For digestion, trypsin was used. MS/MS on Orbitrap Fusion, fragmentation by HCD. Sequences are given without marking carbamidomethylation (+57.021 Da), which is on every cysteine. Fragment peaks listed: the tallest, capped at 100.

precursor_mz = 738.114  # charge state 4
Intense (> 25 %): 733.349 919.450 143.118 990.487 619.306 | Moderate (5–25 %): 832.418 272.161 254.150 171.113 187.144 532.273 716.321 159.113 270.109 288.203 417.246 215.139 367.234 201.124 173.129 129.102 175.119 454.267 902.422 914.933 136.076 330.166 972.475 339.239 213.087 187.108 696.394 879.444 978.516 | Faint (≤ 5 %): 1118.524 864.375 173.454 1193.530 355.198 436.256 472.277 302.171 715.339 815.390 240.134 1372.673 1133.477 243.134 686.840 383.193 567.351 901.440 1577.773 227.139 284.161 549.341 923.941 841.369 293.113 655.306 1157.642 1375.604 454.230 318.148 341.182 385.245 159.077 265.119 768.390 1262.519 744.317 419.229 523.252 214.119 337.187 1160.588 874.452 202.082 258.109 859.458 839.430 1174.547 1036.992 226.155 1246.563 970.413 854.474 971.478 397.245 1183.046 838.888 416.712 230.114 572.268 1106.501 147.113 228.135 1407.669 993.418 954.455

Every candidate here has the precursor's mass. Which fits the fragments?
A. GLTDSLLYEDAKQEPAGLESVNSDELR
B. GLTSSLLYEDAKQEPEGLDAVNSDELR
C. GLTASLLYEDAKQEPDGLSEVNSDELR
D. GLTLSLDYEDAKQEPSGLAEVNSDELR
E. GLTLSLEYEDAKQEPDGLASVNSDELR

E (GLTLSLEYEDAKQEPDGLASVNSDELR). Matching b and y ions: 11 for A, 11 for B, 10 for C, 13 for D and 25 for E.

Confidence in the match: 99%
Marked peaks: 136.076 imm Y, 143.118 a2, 159.077 AS internal, 159.113 SV-CO internal, 171.113 b2, 173.129 LS-CO internal, 175.119 y1, 187.108 SV internal, 187.144 LT-CO internal, 201.124 LS internal, 202.082 NS internal, 213.087 PD internal, 214.119 VN internal, 215.139 LT internal, 230.114 QE-CO internal, 243.134 LE internal, 254.150 b3-H2O, 258.109 QE internal, 265.119 EY-CO internal, 270.109 PDG internal, 272.161 b3, 284.161 TLS-H2O internal, 288.203 y2, 293.113 EY internal, 302.171 TLS internal, 330.166 SLE internal, 367.234 b4-H2O, 383.193 PDGL internal, 385.245 b4, 416.712 y7^2+, 417.246 y3, 454.230 PDGLA internal, 454.267 b5-H2O, 472.277 b5, 532.273 y4, 567.351 b6-H2O, 619.306 y5, 686.840 y13^2+, 696.394 b7-H2O, 715.339 y6-H2O, 716.321 y6-NH3, 733.349 y6, 815.390 y15^2+, 832.418 y7, 859.458 b8-H2O, 879.444 y16^2+, 901.440 y8-H2O, 902.422 y8-NH3, 914.933 b17-H2O^2+, 919.450 y8, 923.941 b17^2+, 971.478 b18-H2O^2+, 972.475 y18^2+, 990.487 y9, 1036.992 y19^2+, 1118.524 y20^2+, 1160.588 y11, 1183.046 y21^2+, 1372.673 y13, 1577.773 b14